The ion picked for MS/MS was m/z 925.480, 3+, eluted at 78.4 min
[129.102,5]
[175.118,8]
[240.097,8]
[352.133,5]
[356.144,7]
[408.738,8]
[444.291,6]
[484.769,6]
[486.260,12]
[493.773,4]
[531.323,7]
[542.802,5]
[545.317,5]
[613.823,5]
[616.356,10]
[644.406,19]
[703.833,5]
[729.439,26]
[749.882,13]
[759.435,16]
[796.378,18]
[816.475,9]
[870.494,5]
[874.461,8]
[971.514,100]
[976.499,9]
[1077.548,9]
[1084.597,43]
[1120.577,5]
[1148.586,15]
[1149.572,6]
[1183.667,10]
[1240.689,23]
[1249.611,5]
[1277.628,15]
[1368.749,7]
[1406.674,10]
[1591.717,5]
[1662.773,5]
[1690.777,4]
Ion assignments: 175.118 y_1, 444.291 y_4, 531.323 y_5, 644.406 y_6, 759.435 y_7, 874.461 y_8, 971.514 y_9, 486.260 y_9++, 1084.597 y_10, 542.802 y_10++, 1183.667 y_11, 1240.689 y_12, 1368.749 y_13, 545.317 b_4, 616.356 b_5, 729.439 b_6, 816.475 b_7, 408.738 b_7++, 976.499 b_8, 1077.548 b_9, 1148.586 b_10, 1277.628 b_11, 1406.674 b_12, 703.833 b_12++, 796.378 b_14++
Candidate sequences:
#1 RQLFALSC(cam)TAEEQGVLPDDLSGVIR (prob. 0.99)
Modified residues: carbamidomethylation on C8 | Formula: C119H196N34O40S | Calculated mass: 2773.4069 Da | Intensity explained: 82% | Cleavages seen: 19 of 24 | Residues the ladder does not order: R1-F4, G22-I24

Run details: The sample was prepared from Homo sapiens. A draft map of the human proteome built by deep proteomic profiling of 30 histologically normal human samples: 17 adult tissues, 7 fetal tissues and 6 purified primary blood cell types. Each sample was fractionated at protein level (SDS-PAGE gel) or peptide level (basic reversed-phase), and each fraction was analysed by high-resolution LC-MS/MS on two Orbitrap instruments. Sample conditions: clinical group: histologically normal; time: adult; material: spinal cord; extract: basic reversed-phase peptide fractionation; method: basic reversed-phase fractionation, LTQ Orbitrap Elite; fraction: 18. Fragmentation by HCD.